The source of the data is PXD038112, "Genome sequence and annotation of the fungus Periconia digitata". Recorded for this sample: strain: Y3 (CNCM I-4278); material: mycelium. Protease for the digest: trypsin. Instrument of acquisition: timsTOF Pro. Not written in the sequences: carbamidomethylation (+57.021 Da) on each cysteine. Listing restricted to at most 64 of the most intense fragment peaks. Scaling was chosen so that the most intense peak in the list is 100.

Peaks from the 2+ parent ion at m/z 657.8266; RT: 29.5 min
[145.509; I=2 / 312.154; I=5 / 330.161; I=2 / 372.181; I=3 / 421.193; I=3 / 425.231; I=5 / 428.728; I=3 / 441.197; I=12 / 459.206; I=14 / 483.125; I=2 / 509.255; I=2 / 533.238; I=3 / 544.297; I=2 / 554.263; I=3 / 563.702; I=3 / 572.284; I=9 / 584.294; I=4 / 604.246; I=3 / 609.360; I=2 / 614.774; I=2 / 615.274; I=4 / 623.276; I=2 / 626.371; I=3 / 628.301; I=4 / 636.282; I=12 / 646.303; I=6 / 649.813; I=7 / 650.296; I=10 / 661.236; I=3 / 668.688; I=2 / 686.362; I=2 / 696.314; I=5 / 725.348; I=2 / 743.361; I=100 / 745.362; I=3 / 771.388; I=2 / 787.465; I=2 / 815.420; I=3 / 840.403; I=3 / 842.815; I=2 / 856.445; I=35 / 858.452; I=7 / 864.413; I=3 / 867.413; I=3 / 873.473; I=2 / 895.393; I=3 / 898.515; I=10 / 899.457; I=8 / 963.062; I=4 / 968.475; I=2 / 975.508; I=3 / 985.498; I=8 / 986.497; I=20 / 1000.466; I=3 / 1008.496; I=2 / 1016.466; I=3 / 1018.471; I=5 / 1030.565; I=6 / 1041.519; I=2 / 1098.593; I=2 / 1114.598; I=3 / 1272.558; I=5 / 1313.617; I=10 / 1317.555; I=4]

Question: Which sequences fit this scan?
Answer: ESLELPLDDQR
Confidence in the match: very strong, 99%

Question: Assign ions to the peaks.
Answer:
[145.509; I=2 [?] / 312.154; I=5 [b(3)-H2O] / 330.161; I=2 [b(3)] / 372.181; I=3 [y(6)++] / 421.193; I=3 [?] / 425.231; I=5 [?] / 428.728; I=3 [y(7)++] / 441.197; I=12 [b(4)-H2O] / 459.206; I=14 [b(4)] / 483.125; I=2 [?] / 509.255; I=2 [?] / 533.238; I=3 [y(4)] / 544.297; I=2 [a(5)] / 554.263; I=3 [?] / 563.702; I=3 [?] / 572.284; I=9 [b(5)] / 584.294; I=4 [y(10)-H2O++] / 604.246; I=3 [?] / 609.360; I=2 [?] / 614.774; I=2 [?] / 615.274; I=4 [?] / 623.276; I=2 [?] / 626.371; I=3 [?] / 628.301; I=4 [y(5)-H2O] / 636.282; I=12 [?] / 646.303; I=6 [y(5)] / 649.813; I=7 [?] / 650.296; I=10 [?] / 661.236; I=3 [?] / 668.688; I=2 [?] / 686.362; I=2 [?] / 696.314; I=5 [?] / 725.348; I=2 [y(6)-H2O] / 743.361; I=100 [y(6)] / 745.362; I=3 [?] / 771.388; I=2 [?] / 787.465; I=2 [?] / 815.420; I=3 [?] / 840.403; I=3 [?] / 842.815; I=2 [?] / 856.445; I=35 [y(7)] / 858.452; I=7 [?] / 864.413; I=3 [?] / 867.413; I=3 [?] / 873.473; I=2 [?] / 895.393; I=3 [?] / 898.515; I=10 [?] / 899.457; I=8 [?] / 963.062; I=4 [?] / 968.475; I=2 [y(8)-NH3] / 975.508; I=3 [?] / 985.498; I=8 [y(8)] / 986.497; I=20 [?] / 1000.466; I=3 [?] / 1008.496; I=2 [?] / 1016.466; I=3 [?] / 1018.471; I=5 [?] / 1030.565; I=6 [?] / 1041.519; I=2 [?] / 1098.593; I=2 [y(9)] / 1114.598; I=3 [?] / 1272.558; I=5 [?] / 1313.617; I=10 [?] / 1317.555; I=4 [?]]

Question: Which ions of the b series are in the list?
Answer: b3, b4 and b5.

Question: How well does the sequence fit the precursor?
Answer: Expected m/z 657.8304; deviation -5.8 ppm.

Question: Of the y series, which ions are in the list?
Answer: y4, y5, y6, y7, y8 and y9.

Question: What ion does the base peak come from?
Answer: The peak at m/z 743.361 is the ion y(6), which here means the last 6 residues (PLDDQR), charge 1+.